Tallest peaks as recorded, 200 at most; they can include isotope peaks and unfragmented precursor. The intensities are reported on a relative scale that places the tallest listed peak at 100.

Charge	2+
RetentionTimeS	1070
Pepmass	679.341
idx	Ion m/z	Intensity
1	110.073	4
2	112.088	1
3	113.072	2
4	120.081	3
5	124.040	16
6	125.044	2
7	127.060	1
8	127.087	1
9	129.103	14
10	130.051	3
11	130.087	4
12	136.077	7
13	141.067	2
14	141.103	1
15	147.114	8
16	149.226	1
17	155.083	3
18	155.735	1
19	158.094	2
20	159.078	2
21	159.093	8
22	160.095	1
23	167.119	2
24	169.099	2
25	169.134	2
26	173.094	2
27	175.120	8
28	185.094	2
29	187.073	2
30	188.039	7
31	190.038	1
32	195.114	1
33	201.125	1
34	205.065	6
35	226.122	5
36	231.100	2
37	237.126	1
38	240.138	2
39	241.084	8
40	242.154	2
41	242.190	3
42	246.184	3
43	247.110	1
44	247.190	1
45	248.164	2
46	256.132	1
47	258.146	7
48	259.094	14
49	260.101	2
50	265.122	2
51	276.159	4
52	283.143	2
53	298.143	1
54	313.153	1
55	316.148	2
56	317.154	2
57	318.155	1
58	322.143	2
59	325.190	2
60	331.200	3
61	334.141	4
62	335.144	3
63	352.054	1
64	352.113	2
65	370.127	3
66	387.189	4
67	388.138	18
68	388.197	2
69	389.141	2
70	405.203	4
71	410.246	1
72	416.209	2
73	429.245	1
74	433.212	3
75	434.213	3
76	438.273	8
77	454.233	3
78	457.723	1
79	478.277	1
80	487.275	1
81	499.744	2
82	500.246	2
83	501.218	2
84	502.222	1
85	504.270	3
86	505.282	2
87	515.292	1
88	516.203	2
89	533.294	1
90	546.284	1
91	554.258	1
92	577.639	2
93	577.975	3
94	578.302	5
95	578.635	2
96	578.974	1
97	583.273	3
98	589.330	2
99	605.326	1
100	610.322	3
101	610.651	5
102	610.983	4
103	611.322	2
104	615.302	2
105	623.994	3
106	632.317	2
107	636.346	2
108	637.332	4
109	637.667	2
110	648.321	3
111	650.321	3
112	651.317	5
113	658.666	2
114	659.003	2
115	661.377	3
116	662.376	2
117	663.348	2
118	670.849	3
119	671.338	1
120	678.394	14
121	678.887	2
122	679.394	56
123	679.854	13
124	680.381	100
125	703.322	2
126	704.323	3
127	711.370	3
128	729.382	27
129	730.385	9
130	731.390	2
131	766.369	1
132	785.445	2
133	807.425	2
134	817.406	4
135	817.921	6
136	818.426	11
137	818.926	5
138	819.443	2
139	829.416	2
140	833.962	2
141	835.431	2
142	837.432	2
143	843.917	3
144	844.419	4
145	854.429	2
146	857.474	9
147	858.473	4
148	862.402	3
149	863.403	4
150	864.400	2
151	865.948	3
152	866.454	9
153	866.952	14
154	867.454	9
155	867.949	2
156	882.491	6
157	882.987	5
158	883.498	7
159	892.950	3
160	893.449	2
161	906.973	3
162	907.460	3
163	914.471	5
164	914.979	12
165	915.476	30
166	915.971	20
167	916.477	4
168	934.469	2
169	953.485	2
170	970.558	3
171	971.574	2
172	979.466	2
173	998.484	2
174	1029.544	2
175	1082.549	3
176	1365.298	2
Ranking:
1. [Formyl]-TEELKPQVEEK	85%
PTMs: formylation on the N-terminus
Molecular formula: C58H96N14O23
Calculated mass: 1356.6773 Da
Protein match: Ras GTPase-activating protein-binding protein 2 (G3BP2, Q9UN86)
Protein positions: 206-216
Observed mass: 1356.667 Da
Residues the ladder does not order: P6-Q7
Assignments: 729.382 [y6] | 388.138 [b3] | 259.094 [b2] | 129.103 [y1-H2O] | 857.474 [y7] | 730.385 [y6 isotope] | 147.114 [y1] | 241.084 [b2-H2O] | 258.146 [y2-H2O] | 276.159 [y2] | 130.087 [y1-NH3] | 858.473 [y7 isotope] | 387.189 [y3-H2O] | 405.203 [y3] | 711.370 [y6-H2O] | 970.558 [y8] | 504.270 [y4] | 130.051 [b1] | 370.127 [b3-H2O] | 670.849 [parent-NH3(2+)] | 583.273 [int(PQVEE)] | 454.233 [int(PQVE)] | 1082.549 [b9] | 953.485 [b8] | 854.429 [b7] | 501.218 [b4] | 389.141 [b3 isotope] | 325.190 [int(PQV)] | 231.100 [a2] | 731.390 [y6 2nd isotope] | 615.302 [y5-NH3] | 260.101 [b2 isotope] | 429.245 [y7(2+)] | 502.222 [b4 isotope]

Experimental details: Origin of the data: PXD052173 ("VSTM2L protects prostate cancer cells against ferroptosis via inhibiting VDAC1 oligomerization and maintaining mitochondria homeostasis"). Species of origin: Homo sapiens. The study asks how VSTM2L regulates ferroptosis in prostate cancer cells through VDAC1. Flag-tagged VDAC1 or VSTM2L was immunoprecipitated from overexpressing LNCaP cells and co-precipitated proteins were identified by mass spectrometry. Sample details: strain: LNCaP; material: cells; health: prostate cancer; genotype: overexpression of Flag-VDAC1; treatment: anti-Flag pull-down of VDAC1; extract: anti-Flag immunoprecipitate, gel bands. Digestion was done with trypsin. The measurements used Q Exactive HF as the mass spectrometer and HCD for fragmentation.